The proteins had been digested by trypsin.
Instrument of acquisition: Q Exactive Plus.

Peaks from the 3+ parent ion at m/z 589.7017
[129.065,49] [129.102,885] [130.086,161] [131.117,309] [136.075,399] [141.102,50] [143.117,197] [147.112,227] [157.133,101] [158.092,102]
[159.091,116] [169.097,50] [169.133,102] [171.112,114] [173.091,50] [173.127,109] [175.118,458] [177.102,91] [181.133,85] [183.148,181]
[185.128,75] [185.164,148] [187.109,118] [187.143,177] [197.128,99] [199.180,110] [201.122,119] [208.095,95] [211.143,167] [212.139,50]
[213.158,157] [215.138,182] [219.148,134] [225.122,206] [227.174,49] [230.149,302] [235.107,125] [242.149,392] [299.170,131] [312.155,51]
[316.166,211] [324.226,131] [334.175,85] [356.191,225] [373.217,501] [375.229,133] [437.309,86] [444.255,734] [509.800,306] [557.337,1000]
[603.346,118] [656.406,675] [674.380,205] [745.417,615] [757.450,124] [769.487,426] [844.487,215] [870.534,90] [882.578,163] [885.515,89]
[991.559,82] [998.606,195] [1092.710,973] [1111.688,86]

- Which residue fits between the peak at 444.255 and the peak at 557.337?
  The two peaks differ by 113.082; this matches leucine or isoleucine (L/I), residue mass 113.084.

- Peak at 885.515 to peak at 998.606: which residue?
  Gap: 113.091 | Match: leucine or isoleucine (L/I) | Residue mass: 113.084

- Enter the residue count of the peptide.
  16 residues long.

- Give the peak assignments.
  * 141.102 = int AP-CO
* 157.133 = int LA-CO
* 158.092 = y1-NH3
* 169.097 = int AP
* 175.118 = y1
* 183.148 = int PI-CO
* 185.128 = int LA
* 185.164 = int LV-CO
* 199.180 = int IL-CO
* 211.143 = int PI
* 212.139 = int TK-H2O
* 213.158 = int LV
* 225.122 = b2-NH3
* 227.174 = int IL
* 230.149 = int TK
* 242.149 = b2
* 299.170 = b3
* 324.226 = int PIL
* 356.191 = y3-NH3
* 373.217 = y3
* 437.309 = int PILL
* 444.255 = y4
* 557.337 = y5
* 656.406 = y6
* 769.487 = y7
* 882.578 = y8
* 885.515 = b8
* 998.606 = b9
* 1092.710 = y10
* 1111.688 = b10

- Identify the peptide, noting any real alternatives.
  IQGFTKPILLVLAPTR - high, 99%

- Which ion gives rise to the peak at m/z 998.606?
  At m/z 998.606 the ion is b9, which denotes the first 9 residues (IQGFTKPIL), charge 1+.

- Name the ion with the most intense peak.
  m/z 557.337 is y5: the last 5 residues (LAPTR), charge 1+.

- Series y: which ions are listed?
  y1, y3, y4, y5, y6, y7, y8 and y10.